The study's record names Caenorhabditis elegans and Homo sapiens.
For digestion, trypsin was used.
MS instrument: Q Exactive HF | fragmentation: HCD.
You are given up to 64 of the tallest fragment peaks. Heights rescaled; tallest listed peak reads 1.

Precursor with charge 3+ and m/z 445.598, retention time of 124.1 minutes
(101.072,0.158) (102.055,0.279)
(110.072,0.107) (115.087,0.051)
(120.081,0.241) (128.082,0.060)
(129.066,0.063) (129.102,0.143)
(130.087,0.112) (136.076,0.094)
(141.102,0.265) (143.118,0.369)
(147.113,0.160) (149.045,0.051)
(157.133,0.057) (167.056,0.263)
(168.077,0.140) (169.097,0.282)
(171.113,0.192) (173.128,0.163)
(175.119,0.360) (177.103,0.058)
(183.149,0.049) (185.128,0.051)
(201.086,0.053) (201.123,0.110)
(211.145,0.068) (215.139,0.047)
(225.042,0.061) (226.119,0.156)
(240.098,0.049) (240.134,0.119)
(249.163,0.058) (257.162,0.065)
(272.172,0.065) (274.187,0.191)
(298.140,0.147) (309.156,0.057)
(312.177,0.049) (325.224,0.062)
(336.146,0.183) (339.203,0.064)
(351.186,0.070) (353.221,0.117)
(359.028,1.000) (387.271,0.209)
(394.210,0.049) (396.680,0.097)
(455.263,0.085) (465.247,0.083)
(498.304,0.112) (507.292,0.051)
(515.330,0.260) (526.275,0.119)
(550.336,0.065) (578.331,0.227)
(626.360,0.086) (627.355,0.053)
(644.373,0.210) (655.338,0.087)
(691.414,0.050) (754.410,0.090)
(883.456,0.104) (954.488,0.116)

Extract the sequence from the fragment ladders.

The precursor has m/z 445.598 and charge 3+, which gives a neutral mass of 1333.772 Da.

From a start of water plus a proton (19.018), the y ions read from the C-terminal end:
y1 175.119: +156.101 = R
y2 274.187: +99.068 = V
y3 387.271: +113.084 = L/I
y4 515.330: +128.059 = Q
y5 644.373: +129.043 = E
The whole peptide (MH+) lies 690.41 above the last y ion, matching an unread stretch

With a proton (1.007) as the starting point, the b ladder from the N-terminus reads:
b2 211.145: +210.138 = a gap consistent with L/I + P
b3 339.203: +128.058 = Q
b5 507.292: +168.089 = a gap consistent with A + P
b6 578.331: +71.039 = A
b7 691.414: +113.083 = L/I

The steps fix {210.138}Q{168.089}ALEQLVR, where a mass stands for residues that they leave open. Each L may be isoleucine.

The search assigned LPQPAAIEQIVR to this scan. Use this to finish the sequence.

LP accounts for the 210.138 gap (calc. 210.137).
PA accounts for the 168.089 gap (calc. 168.090).
Calculated mass 1333.772 Da; observed 1333.772 Da.

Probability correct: 99%
Assignments: 101.07 Q immonium, 102.06 E immonium, 175.12 y1, 183.15 a2, 211.15 b2, 240.13 internal-PAA, 257.16 y2-NH3, 274.19 y2, 339.20 b3, 353.22 internal-PAAI, 387.27 y3, 394.21 internal-PQPA, 465.25 internal-PQPAA, 498.30 y4-NH3, 507.29 b5, 515.33 y4, 550.34 a6, 578.33 b6, 626.36 y5-H2O, 644.37 y5, 691.41 b7